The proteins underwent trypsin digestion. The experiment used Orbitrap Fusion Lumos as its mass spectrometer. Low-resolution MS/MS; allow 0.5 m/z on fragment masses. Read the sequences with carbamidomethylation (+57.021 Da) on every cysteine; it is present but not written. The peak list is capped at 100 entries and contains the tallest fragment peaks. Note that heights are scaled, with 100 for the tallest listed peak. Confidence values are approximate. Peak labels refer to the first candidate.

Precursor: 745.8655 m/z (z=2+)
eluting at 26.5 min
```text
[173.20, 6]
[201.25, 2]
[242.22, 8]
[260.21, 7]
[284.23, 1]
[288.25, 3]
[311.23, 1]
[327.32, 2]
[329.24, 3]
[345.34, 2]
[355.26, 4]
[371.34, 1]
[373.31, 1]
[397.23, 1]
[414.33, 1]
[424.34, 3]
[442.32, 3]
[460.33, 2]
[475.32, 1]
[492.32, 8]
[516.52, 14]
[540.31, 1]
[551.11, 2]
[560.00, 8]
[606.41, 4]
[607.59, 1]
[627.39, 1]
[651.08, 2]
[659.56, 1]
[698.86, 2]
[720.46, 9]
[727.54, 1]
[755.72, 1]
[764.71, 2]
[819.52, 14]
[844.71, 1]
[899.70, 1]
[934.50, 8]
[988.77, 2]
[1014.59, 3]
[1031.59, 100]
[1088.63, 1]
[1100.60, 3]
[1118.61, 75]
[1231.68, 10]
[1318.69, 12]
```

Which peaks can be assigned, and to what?
492.32,y4
606.41,y5
720.46,y6
819.52,y7
934.50,y8
1031.59,y9
516.52,y9++
1118.61,y10
560.00,y10++
1231.68,y11
1318.69,y12
173.20,b2
260.21,b3
373.31,b4
460.33,b5
1014.59,y9-NH3
1100.60,y10-H2O
242.22,b3-H2O
355.26,b4-H2O
442.32,b5-H2O
607.59,y5 isotope

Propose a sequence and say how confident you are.
TASISPDVNNPGYR (confidence 99%)

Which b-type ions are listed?
b2, b3, b4 and b5.

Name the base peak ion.
The ion at m/z 1031.59 is y9, corresponding to the last 9 residues (PDVNNPGYR), charge 1+.

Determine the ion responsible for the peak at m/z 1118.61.
Peak at m/z 1118.61, assigned y10: the last 10 residues (SPDVNNPGYR), charge 1+.